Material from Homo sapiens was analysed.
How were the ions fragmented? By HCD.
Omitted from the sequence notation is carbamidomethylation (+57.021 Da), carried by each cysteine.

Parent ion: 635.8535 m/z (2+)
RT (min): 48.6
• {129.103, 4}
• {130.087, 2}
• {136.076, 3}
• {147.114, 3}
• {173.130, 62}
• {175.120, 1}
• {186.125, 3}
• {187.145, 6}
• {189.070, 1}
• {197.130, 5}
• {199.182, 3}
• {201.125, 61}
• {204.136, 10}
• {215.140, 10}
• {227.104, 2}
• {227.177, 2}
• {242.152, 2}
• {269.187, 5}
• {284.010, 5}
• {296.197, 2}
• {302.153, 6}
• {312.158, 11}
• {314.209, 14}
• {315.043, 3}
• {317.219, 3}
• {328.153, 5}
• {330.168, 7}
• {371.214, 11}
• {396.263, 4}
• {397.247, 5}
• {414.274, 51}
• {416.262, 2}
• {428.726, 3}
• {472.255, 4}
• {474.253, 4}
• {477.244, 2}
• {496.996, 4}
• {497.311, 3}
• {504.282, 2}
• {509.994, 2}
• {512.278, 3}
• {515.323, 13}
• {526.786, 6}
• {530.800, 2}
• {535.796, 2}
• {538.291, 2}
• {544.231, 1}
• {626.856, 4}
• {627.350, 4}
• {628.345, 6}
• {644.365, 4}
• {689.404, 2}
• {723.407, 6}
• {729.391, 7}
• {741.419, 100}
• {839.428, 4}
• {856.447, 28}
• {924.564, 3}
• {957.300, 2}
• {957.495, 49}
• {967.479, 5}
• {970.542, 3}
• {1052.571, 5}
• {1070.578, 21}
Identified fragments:
y7	741.419
a2	173.130
b2	201.125
y4	414.274
y9	957.495
y8	856.447
y10	1070.578
b3	314.209
y5	515.323
internal LTD-18	312.158
y7(2+)	371.214
internal LT	215.140
y2	204.136
internal LTD	330.168
y7-18	723.407
y10-18(2+)	526.786
internal LT-28	187.145
internal PET	328.153
internal LT-18	197.130
y10-18	1052.571
b4-18	397.247
y4-18	396.263
y6	644.365
y1-18	129.103
y1	147.114
internal LL-28	199.182
y8(2+)	428.726
b5-18	512.278
y5-18	497.311
y3	317.219
y2-18	186.125
b3-18	296.197
internal PETPL	538.291
y1-17	130.087
internal PE	227.104
internal LL	227.177
y10(2+)	535.796
Candidates:
- SLLTDPETPLGK (very strong, 99%)
Modifications: none
Formula: C56H95N13O20
Calculated monoisotopic mass: 1269.6816 Da
Mass error: +8.5 ppm
Explained intensity: 86%
Bond coverage: 10 of 11
Source protein: C3a anaphylatoxin chemotactic receptor (C3AR1, Q16581)
Protein positions: 400-411
Observed mass: 1269.692 Da
Order not fixed by the main ion series: S1-L2